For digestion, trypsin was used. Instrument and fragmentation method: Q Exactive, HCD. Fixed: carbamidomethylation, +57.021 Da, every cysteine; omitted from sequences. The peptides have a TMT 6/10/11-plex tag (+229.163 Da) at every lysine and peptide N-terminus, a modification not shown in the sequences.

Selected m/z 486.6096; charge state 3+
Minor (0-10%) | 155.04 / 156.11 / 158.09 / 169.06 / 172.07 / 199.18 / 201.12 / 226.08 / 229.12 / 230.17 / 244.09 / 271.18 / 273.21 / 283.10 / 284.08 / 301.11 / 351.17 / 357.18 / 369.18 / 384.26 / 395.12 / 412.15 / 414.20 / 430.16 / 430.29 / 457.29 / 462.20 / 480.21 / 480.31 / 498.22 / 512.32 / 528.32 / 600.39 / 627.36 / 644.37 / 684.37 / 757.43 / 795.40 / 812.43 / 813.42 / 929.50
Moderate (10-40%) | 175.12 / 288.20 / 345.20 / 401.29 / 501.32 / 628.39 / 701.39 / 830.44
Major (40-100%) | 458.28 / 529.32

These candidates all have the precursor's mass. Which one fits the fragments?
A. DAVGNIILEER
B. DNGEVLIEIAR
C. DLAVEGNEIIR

Answer: C

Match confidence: almost certain, 99%
Labelled peaks:
y1: 175.12
y2: 288.20
y3: 401.29
y5: 644.37
y6: 701.39
y7: 830.44
y8: 929.50
b1: 345.20
b2: 458.28
b3: 529.32
b4: 628.39
b5: 757.43
y1-NH3: 158.09
y2-NH3: 271.18
y3-NH3: 384.26
y4-H2O: 512.32
y6-NH3: 684.37
y7-H2O: 812.43
a2: 430.29
a3: 501.32
a4: 600.39
internal GN: 172.07
internal VE-CO: 201.12
internal NE-H2O: 226.08
internal VE: 229.12
internal NE: 244.09
internal EGN-H2O: 283.10
internal EGN: 301.11
internal NEI: 357.18
internal GNEI: 414.20
internal EGNE: 430.16
intact tag: 230.17